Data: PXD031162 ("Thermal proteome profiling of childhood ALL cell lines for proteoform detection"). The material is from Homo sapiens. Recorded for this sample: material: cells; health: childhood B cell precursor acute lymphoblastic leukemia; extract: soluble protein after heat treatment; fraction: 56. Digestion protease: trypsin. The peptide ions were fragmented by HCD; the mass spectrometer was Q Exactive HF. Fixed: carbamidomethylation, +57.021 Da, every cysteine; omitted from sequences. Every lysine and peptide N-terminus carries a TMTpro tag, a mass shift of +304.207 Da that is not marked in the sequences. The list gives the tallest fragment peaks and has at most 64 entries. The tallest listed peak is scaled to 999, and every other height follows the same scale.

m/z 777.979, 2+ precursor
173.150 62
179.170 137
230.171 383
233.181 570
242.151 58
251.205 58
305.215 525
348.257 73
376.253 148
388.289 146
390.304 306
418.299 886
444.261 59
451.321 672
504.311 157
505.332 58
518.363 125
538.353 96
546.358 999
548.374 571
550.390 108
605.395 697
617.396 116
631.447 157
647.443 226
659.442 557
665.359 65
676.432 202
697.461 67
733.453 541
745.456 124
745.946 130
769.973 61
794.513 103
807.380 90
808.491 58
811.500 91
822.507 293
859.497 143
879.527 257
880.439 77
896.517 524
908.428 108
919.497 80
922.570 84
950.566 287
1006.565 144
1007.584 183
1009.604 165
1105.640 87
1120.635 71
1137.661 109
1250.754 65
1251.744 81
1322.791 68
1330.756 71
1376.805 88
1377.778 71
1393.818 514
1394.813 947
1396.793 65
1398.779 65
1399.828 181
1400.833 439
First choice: LQIYGAGPK (prob. 99%)
PTMs: only the fixed ones; Bond coverage: 8 of 8; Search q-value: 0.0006; From protein: Lysine-specific demethylase 5C (KDM5C, P41229); Residues: 236-244; Neutral mass: 1553.943 Da
Assigned peaks:
451.321: y1
548.374: y2
605.395: y3
676.432: y4
733.453: y5
896.517: y6
1009.604: y7
1137.661: y8
418.299: b1
546.358: b2
659.442: b3
822.507: b4
879.527: b5
950.566: b6
1007.584: b7
1120.635: y8-NH3
390.304: a1
518.363: a2
631.447: a3
794.513: a4
922.570: a6
242.151: QI internal
305.215: tag ion